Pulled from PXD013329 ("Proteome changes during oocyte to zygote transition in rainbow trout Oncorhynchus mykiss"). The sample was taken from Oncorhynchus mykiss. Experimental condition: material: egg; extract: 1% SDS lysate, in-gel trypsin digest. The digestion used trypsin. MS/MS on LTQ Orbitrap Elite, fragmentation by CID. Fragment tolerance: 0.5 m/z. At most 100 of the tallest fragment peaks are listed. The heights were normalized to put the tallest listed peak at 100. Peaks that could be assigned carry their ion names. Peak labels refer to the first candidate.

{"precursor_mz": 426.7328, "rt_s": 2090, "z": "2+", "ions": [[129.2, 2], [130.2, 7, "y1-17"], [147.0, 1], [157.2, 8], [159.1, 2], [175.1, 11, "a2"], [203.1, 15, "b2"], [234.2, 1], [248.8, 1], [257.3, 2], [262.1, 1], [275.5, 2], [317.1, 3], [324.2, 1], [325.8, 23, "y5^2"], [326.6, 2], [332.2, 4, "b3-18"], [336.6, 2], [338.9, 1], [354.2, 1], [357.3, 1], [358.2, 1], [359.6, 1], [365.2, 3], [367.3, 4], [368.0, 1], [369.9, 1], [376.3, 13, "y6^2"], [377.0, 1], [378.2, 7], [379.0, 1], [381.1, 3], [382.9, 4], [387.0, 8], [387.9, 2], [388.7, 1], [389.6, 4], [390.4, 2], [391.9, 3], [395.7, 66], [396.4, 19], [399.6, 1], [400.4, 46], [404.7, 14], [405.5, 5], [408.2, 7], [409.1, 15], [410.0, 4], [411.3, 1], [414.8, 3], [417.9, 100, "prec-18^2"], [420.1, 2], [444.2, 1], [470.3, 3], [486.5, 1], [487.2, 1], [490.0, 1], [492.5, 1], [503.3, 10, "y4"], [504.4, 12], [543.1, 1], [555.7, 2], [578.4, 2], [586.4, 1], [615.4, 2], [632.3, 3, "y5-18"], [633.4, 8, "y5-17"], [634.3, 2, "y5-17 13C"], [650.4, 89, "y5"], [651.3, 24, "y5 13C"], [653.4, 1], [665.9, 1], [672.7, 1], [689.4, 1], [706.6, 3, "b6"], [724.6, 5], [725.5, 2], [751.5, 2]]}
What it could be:
  TTFNNKK (secure)
Error: +1.1 ppm
Share of listed intensity explained: 51%
Cleavages seen: 4 of 6
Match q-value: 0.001
Measured neutral mass: 851.451 Da
Termini: one end was not made by the enzyme